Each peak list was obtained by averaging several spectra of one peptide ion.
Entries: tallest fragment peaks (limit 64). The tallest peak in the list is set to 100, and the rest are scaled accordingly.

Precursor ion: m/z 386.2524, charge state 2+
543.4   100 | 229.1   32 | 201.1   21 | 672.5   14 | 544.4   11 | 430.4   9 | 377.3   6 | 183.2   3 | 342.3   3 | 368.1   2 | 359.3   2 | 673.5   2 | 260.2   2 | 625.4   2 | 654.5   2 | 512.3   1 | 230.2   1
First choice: VELAVLK - secure, 99%
Mods: none
Calculated monoisotopic mass: 770.4902 Da
Cleavages seen: 6 of 6
Labelled peaks: 543.4 (y5), 229.1 (b2), 201.1 (a2), 672.5 (y6), 544.4 (y5 13C), 430.4 (y4), 377.3 (prec-18^2), 359.3 (y3), 673.5 (y6 13C), 260.2 (y2), 625.4 (b6), 512.3 (b5)

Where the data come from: The sample material stems from Schizosaccharomyces pombe. How were the ions fragmented? By CID. Fragment tolerance: 0.5 m/z.